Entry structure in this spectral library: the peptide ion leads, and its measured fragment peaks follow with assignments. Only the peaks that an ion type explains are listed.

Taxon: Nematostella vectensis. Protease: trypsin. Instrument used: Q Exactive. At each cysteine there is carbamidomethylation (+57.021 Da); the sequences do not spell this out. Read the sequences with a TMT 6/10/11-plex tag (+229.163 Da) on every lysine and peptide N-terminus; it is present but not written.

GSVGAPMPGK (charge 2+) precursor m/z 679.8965
201.105, 219 <int(PM-CO)>; 226.117, 156 <int(GAP)>; 229.099, 311 <int(PM)>; 230.169, 4622 <intact tag>; 259.196, 334 <a1>; 287.190, 1057 <b1>; 346.227, 872 <a2>; 376.274, 1515 <y1>; 433.295, 432 <y2>; 445.295, 1731 <a3>;
455.279, 149 <b3-H2O>; 473.290, 1957 <b3>; 502.317, 159 <a4>; 530.311, 3606 <b4>; 530.348, 10000 <y3>; 573.353, 2917 <a5>; 601.349, 5620 <b5>; 670.889, 566 <precursor-H2O++>; 698.399, 891 <b6>; 758.440, 6089 <y5>;
801.445, 1212 <a7>; 829.434, 2639 <b7>; 886.497, 2026 <y7>; 955.518, 327 <a9>; 983.513, 269 <b9>; 985.565, 446 <y8>; 1072.598, 390 <y9>
Probability: 99%

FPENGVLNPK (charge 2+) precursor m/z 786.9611
120.081, 262 <F immonium>; 227.102, 313 <int(PE)>; 230.169, 10000 <intact tag>; 271.139, 211 <int(NGV)>; 341.144, 274 <int(PEN)>; 349.242, 2156 <a1>; 376.274, 1987 <y1>; 377.237, 3696 <b1>; 398.165, 303 <int(PENG)>; 473.326, 5869 <y2>;
497.234, 305 <int(PENGV)>; 570.342, 203 <y3-NH3>; 587.369, 1403 <y3>; 598.841, 197 <y9++>; 603.331, 452 <b3>; 700.452, 1165 <y4>; 717.373, 452 <b4>; 774.395, 523 <b5>; 778.446, 914 <precursor-NH3++>; 799.520, 206 <y5>;
845.467, 537 <a6>; 856.541, 373 <y6>; 873.463, 964 <b6>; 970.582, 364 <y7>; 986.549, 651 <b7>; 1100.589, 1412 <b8>; 1178.674, 206 <y9-H2O>; 1196.679, 1912 <y9>
Probability: 99%

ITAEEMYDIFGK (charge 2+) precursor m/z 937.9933
102.054, 463 <E immonium>; 120.079, 891 <F immonium>; 136.074, 458 <Y immonium>; 230.167, 10000 <intact tag>; 315.255, 2766 <a1>; 343.250, 3506 <b1>; 376.271, 1978 <y1>; 410.133, 229 <int(MYD)>; 416.303, 235 <a2>; 431.173, 231 <int(TAEE)>;
433.292, 3140 <y2>; 444.296, 2074 <b2>; 487.338, 362 <a3>; 497.322, 263 <b3-H2O>; 515.333, 1262 <b3>; 580.358, 3228 <y3>; 616.378, 511 <a4>; 644.373, 2070 <b4>; 693.440, 3652 <y4>; 745.420, 502 <a5>;
773.414, 2764 <b5>; 808.466, 1438 <y5>; 876.458, 364 <a6>; 904.453, 1704 <b6>; 928.985, 909 <precursor-H2O++>; 971.527, 1353 <y6>; 1039.515, 274 <a7>; 1067.515, 884 <b7>; 1102.567, 1140 <y7>; 1164.526, 208 <b8-H2O>;
1182.539, 4536 <b8>; 1231.608, 856 <y8>; 1267.626, 223 <a9>; 1295.620, 1128 <b9>; 1360.645, 659 <y9>; 1431.685, 703 <y10>; 1442.687, 604 <b10>; 1532.732, 1829 <y11>
Probability: 99%

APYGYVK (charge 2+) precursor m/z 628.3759
136.075, 597 <Y immonium>; 230.169, 10000 <intact tag>; 233.127, 877 <int(PY-CO)>; 261.122, 353 <int(PY)>; 273.211, 3970 <a1>; 301.206, 5615 <b1>; 318.143, 506 <int(PYG)>; 376.274, 3542 <y1>; 398.258, 220 <b2>; 475.342, 1432 <y2>;
478.275, 421 <y6++>; 481.207, 445 <int(PYGY)>; 533.328, 275 <a3>; 561.321, 288 <b3>; 580.275, 300 <int(PYGYV)>; 618.343, 451 <b4>; 638.406, 641 <y3>; 695.426, 2115 <y4>; 753.408, 482 <a5>; 781.405, 995 <b5>;
852.478, 171 <a6>; 858.489, 1143 <y5>; 880.471, 486 <b6>; 955.541, 6221 <y6>
Probability: 99%